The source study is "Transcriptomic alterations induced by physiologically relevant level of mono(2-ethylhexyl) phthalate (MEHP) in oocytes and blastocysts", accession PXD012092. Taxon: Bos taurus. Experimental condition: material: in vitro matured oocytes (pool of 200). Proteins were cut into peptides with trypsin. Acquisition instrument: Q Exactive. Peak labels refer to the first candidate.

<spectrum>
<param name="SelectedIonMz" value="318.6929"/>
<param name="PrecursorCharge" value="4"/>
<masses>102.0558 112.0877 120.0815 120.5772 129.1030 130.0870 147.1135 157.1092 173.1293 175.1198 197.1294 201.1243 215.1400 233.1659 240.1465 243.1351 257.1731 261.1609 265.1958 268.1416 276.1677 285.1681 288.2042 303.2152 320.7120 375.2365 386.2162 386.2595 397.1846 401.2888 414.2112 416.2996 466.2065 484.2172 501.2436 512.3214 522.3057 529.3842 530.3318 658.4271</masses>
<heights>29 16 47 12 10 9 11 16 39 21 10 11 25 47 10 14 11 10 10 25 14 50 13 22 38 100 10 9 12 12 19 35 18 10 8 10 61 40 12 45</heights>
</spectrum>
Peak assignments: 102.0558 -> imm. E, 112.0877 -> imm. R-NH3, 129.1030 -> y1-H2O, 130.0870 -> y1-NH3, 147.1135 -> y1, 257.1731 -> a2, 265.1958 -> y4^2, 268.1416 -> b2-NH3, 285.1681 -> b2, 303.2152 -> y2, 320.7120 -> y5-H2O^2, 386.2162 -> a3, 386.2595 -> y6^2, 397.1846 -> b3-NH3, 414.2112 -> b3, 416.2996 -> y3, 484.2172 -> b4-NH3, 501.2436 -> b4, 512.3214 -> ELIR internal, 529.3842 -> y4, 658.4271 -> y5
Proposed peptides: {"RQESLELIRK": "99%"}
Modified residues: none
Calculated monoisotopic mass: 1270.7357 Da
Matched intensity: 47%
Residues the ladder does not order: R1-Q2